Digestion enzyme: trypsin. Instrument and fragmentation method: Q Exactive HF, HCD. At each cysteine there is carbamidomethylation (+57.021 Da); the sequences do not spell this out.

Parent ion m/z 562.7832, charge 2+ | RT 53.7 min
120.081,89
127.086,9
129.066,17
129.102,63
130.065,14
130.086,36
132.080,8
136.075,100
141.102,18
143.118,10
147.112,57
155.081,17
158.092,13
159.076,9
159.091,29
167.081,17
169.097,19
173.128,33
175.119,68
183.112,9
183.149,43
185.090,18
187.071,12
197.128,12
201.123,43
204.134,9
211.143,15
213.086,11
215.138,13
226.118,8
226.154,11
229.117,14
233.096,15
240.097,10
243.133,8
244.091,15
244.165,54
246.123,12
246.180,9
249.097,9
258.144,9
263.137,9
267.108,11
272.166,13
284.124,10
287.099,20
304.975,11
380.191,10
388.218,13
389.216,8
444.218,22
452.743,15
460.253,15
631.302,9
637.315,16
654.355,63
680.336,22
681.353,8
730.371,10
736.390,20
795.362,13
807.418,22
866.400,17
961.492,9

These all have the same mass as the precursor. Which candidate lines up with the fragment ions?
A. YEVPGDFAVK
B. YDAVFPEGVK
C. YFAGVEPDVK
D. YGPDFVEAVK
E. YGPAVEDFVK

Result: E, YGPAVEDFVK.

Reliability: 0.99
Fragment ions: imm. F = 120.081, y1-H2O = 129.102, y1-NH3 = 130.086, imm. Y = 136.075, y1 = 147.112, GPA internal = 226.118, y2 = 246.180, y8^2 = 452.743, y5 = 637.315, y6 = 736.390, y7 = 807.418, y9 = 961.492